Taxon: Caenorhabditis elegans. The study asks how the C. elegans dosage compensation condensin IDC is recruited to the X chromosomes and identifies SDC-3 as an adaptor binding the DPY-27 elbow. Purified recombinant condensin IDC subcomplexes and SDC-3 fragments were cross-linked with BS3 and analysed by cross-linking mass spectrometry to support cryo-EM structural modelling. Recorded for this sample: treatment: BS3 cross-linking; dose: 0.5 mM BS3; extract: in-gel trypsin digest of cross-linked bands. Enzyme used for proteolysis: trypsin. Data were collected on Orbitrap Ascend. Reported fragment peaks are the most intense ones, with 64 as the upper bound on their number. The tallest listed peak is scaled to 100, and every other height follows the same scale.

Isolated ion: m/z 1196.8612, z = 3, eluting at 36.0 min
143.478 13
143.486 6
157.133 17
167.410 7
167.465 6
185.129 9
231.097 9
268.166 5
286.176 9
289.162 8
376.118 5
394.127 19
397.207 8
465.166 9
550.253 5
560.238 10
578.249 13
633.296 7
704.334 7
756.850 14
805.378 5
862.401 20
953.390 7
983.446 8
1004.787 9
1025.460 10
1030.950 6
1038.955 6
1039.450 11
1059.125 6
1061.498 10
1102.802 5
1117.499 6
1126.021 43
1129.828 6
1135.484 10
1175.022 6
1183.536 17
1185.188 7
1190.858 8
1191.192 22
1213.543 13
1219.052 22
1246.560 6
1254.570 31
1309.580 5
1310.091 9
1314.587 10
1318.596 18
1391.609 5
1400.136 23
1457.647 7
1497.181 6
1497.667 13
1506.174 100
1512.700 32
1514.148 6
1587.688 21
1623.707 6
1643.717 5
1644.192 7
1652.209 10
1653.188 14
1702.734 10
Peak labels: 289.162: y2 +NR, 633.296: y5 +NTE, 704.334: y6 +A, 805.378: y7 +T, 862.401: y8 +G, 1025.460: y9 +Y, 1213.543: y11 +ST, 1314.587: y12 +T, 1512.700: y14 +PT, 756.850: y14²⁺, 983.446: y18²⁺, 1061.498: y19²⁺ +R, 1126.021: y20²⁺ +E, 1183.536: y21²⁺ +D, 1219.052: y22²⁺ +A, 1254.570: y23²⁺ +A, 1318.596: y24²⁺ +Q, 1400.136: y25²⁺ +Y, 1457.647: y26²⁺ +D, 1506.174: y27²⁺ +P, 1587.688: y28²⁺ +M[+31.9898], 1652.209: y29²⁺ +E, 1702.734: y30²⁺ +T, 1135.484: y30³⁺, 185.129: b2 +AL, 286.176: b3 +T, 578.249: b5 +EM[+31.9898], 953.390: b8 +PDY, 1623.707: b14, 1038.955: b18²⁺, 1117.499: y20-NH3²⁺, 1175.022: y21-NH3²⁺, 1310.091: y24-NH3²⁺, 1391.609: y25-NH3²⁺, 1497.667: y27-NH3²⁺, 268.166: b3-H2O, 397.207: b4-H2O, 560.238: b5-H2O, 157.133: a2, 550.253: a5, 1190.858: precursor-H2O³⁺, 1191.192: precursor-NH3³⁺, 231.097: int. TE, 376.118: int. M[+31.9898]PD, 394.127: int. TEM[+31.9898], 1039.450: b18²⁺ M+1
Shortlist:
* ALTEM[+31.9898]PDYQAADERPNNQPTTSTYGTANTENR (good)
Elemental formula: C146H226N44O60S | Theoretical neutral mass: 3587.5707 Da | Bond coverage: 22 of 31 | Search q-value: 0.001 | Source protein: Condensin complex subunit dpy-26 (dpy-26, G5EGE9) | Position in protein: 1091-1122 | Precursor neutral mass: 3587.562 Da | Residues the ladder does not order: A1-L2, P15-Q18, P19-T20, S22-T23, N28-E30, N31-R32